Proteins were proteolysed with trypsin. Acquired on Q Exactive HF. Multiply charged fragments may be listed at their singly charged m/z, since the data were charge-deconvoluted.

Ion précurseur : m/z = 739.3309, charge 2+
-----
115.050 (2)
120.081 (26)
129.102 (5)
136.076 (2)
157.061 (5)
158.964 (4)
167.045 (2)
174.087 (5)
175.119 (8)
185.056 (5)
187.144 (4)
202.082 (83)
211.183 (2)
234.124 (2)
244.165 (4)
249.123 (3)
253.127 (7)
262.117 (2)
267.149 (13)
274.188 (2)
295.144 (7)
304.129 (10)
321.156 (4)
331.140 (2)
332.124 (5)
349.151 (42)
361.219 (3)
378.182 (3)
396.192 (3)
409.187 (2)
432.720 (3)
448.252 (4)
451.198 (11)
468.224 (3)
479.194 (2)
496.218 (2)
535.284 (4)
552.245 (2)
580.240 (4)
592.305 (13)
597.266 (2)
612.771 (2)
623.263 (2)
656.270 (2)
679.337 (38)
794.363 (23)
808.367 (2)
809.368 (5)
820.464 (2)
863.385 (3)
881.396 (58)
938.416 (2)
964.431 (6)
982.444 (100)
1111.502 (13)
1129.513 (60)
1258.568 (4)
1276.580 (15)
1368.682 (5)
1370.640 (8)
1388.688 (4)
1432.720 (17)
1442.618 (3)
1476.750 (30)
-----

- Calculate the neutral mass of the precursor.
  The neutral mass is 1476.647 Da, from (m/z − 1.00728) × 2.

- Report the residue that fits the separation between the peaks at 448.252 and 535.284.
  The peaks are 87.032 apart, matching serine (S) with residue mass 87.032.

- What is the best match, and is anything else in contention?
  SNFFTSDSGSSSVR
Chance of being right: 99%
Close rivals: none found

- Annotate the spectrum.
  y10 982.444
b2 202.082
y11 1129.513
y9 881.396
b3 349.151
y7 679.337
imm. F 120.081
y8 794.363
y12 1276.580
y6 592.305
y11-H2O 1111.502
internal FF-CO 267.149
y1 175.119
internal FF 295.144
y10-H2O 964.431
a2 174.087
b2-NH3 185.056
b3-NH3 332.124
y4 448.252
y5 535.284
y12-H2O 1258.568
a3 321.156
b5-NH3 580.240
y9-H2O 863.385
internal FT 249.123
y3 361.219
a4 468.224
internal FFT-H2O 378.182
internal FFT 396.192
b4 496.218
b3-H2O 331.140
b5 597.266
internal NF 262.117
internal NF-CO 234.124
internal NFF 409.187
b4-NH3 479.194
y2 274.188